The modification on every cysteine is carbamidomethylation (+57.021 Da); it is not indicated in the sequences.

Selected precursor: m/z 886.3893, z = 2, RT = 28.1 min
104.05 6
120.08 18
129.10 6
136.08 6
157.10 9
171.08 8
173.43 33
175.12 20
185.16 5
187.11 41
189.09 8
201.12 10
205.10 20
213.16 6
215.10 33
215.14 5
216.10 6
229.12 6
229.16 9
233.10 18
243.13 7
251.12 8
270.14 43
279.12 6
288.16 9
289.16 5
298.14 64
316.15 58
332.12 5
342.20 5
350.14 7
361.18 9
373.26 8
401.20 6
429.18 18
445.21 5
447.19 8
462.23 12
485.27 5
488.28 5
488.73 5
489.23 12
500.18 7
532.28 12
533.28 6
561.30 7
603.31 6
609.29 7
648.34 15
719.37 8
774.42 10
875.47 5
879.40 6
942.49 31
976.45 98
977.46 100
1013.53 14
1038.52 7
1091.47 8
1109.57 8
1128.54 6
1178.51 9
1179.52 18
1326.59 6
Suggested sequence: DVTMFSDPCASVTGER, probability 0.99
Mods: only the fixed ones; Formula: C72H114N20O28S2; Neutral mass: 1770.764 Da
Peaks accounted for:
104.05 imm(M)
120.08 imm(F)
175.12 y1
187.11 a2
201.12 int VT
205.10 int TM-CO
215.10 b2
233.10 int TM
279.12 int MF
288.16 a3
298.14 b3-H2O
316.15 b3
332.12 int FSD-H2O
350.14 int FSD
361.18 y3
429.18 b4-H2O
445.21 y4-NH3
447.19 b4
462.23 y4
488.73 y9^2
561.30 y5
648.34 y6
719.37 y7
879.40 y8
976.45 y9
977.46 y9 13C
1091.47 y10
1178.51 y11

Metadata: The sample material stems from Arabidopsis thaliana. RNA polymerase V was affinity purified from an Arabidopsis thaliana T87 cell line stably expressing FLAG-tagged NRPE1 and analysed by LC-MS/MS to confirm its subunit composition, supporting a cryo-EM structure of the Pol V elongation complex bound to KTF1. A single run was acquired. Recorded for this sample: strain: T87 cell line; material: cultured cells; genotype: stably expressing 3xFLAG-10xHis-NRPE1 and GFP; extract: anti-FLAG affinity purified Pol V complex; medium: JPL3 medium. Digested with trypsin. Recorded with HCD fragmentation (instrument: Q Exactive).